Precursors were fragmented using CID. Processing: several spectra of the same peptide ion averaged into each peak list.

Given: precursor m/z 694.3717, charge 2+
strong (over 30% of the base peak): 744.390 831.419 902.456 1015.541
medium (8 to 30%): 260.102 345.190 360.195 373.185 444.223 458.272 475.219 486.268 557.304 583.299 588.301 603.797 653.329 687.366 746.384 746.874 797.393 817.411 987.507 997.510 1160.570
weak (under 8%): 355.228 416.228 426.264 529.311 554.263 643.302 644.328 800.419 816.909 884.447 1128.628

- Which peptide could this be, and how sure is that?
  MGAILASGVLDAGGR
Assignment confidence: confident

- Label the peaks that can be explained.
  - 260.10: b3
- 345.19: a4
- 355.23: GAIL internal
- 360.20: y4
- 373.19: b4
- 458.27: a5
- 475.22: y5
- 486.27: b5
- 529.31: a6
- 557.30: b6
- 588.30: y6
- 644.33: b7
- 687.37: y7
- 744.39: y8
- 800.42: b9
- 831.42: y9
- 884.45: y10-H2O
- 902.46: y10
- 1015.54: y11
- 1128.63: y12

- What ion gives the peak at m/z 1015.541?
  m/z 1015.541 corresponds to y11, i.e. the last 11 residues (LASGVLDAGGR), charge 1+.

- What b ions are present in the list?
  b3, b4, b5, b6, b7 and b9.